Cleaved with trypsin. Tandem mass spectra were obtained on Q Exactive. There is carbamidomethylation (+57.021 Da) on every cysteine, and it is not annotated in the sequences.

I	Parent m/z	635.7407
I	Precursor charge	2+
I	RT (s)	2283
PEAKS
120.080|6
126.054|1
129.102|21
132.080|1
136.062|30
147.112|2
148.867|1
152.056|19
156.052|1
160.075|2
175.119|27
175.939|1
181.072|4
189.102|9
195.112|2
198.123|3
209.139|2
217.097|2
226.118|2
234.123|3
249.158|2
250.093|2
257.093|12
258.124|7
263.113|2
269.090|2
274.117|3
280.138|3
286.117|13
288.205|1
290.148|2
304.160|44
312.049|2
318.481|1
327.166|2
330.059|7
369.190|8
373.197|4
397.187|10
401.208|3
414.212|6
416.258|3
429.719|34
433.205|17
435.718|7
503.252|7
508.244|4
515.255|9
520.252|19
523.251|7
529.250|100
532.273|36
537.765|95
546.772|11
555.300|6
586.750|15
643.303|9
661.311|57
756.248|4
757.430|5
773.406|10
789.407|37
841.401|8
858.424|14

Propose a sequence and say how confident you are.
S[+79.9663]FS[+79.9663]KEVEER (almost certain, 99%)

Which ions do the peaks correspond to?
imm(F) at 120.080 | y1 at 175.119 | b2-H3PO4 at 217.097 | y4-NH3^2 at 258.124 | y2 at 304.160 | y7-H3PO4^2 at 429.719 | y3 at 433.205 | y8-H3PO4^2 at 503.252 | y4 at 532.273 | p-H3PO4^2 at 586.750 | y5-H2O at 643.303 | y5 at 661.311 | y6 at 789.407 | y7-H3PO4 at 858.424